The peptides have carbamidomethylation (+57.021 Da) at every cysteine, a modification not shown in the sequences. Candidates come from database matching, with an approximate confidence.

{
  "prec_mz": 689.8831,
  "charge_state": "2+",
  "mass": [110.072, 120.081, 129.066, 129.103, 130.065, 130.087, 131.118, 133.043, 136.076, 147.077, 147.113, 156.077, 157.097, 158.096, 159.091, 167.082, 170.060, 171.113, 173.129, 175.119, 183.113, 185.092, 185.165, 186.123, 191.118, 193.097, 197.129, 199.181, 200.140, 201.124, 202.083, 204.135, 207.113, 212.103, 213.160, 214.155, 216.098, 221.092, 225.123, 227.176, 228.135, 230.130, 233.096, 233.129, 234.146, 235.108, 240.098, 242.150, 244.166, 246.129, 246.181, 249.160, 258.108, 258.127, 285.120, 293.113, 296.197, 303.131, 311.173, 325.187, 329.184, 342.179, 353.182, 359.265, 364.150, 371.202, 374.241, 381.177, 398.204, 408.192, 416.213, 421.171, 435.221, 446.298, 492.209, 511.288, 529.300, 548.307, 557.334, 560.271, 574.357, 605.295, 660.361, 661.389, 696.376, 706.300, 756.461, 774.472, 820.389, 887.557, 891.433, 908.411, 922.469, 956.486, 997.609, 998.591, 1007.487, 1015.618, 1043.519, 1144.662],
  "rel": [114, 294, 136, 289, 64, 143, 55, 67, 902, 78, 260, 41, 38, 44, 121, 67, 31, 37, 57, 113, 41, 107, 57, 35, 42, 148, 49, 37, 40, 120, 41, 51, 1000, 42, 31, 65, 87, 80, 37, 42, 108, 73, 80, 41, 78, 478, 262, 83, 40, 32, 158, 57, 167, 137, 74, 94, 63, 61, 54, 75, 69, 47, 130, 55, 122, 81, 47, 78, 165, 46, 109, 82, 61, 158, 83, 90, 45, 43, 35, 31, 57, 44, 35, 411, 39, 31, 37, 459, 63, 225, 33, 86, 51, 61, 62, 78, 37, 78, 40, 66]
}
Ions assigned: 147.113 = y1 +K; 246.181 = y2 +V; 359.265 = y3 +I; 446.298 = y4 +S; 574.357 = y5 +Q; 661.389 = y6 +S; 774.472 = y7 +L; 887.557 = y8 +I; 1015.618 = y9 +Q; 1144.662 = y10 +E; 235.108 = b2 +AY; 364.150 = b3 +E; 492.209 = b4 +Q; 605.295 = b5 +I; 129.103 = y1-18; 130.087 = y1-17; 557.334 = y5-17; 756.461 = y7-18; 997.609 = y9-18; 998.591 = y9-17; 207.113 = a2; 173.129 = int(LS-28); 183.113 = int(LS-18); 185.165 = int(IV-28); 199.181 = int(IL-28); 201.124 = int(LS); 213.160 = int(IV); 214.155 = int(QI-28); 216.098 = int(SQ); 227.176 = int(IL); 240.098 = int(EQ-18); 242.150 = int(QI); 258.108 = int(EQ); 285.120 = int(SQS-18); 293.113 = int(YE); 303.131 = int(SQS); 311.173 = int(LSQ-18); 329.184 = int(LSQ); 416.213 = int(LSQS); 421.171 = int(YEQ); 136.076 = imm(Y)
Peptide matches:
1. AYEQILSQSIVK, probability 99%
Mods: none
Chemical formula: C62H103N15O20
Calculated mass: 1377.7504 Da
Precursor error: +0.9 ppm
Share of listed intensity explained: 62%
Cleavages seen: 10 of 11
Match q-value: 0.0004
Measured neutral mass: 1377.752 Da
Order taken from the database: A1-Y2

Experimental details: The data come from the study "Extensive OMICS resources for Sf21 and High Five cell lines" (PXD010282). Species in the dataset: Spodoptera frugiperda and Trichoplusia ni. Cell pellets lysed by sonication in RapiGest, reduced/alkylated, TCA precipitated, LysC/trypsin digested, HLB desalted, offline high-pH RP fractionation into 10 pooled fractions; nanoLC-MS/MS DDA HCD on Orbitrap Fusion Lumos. Experimental condition: strain: Sf21; material: cells; extract: tryptic peptides, high pH reversed-phase prefractionated; method: MaxQuant Andromeda peak list, HCD FTMS. The sample was digested using trypsin. Charge deconvolution was applied to those fragments whose charge was readable.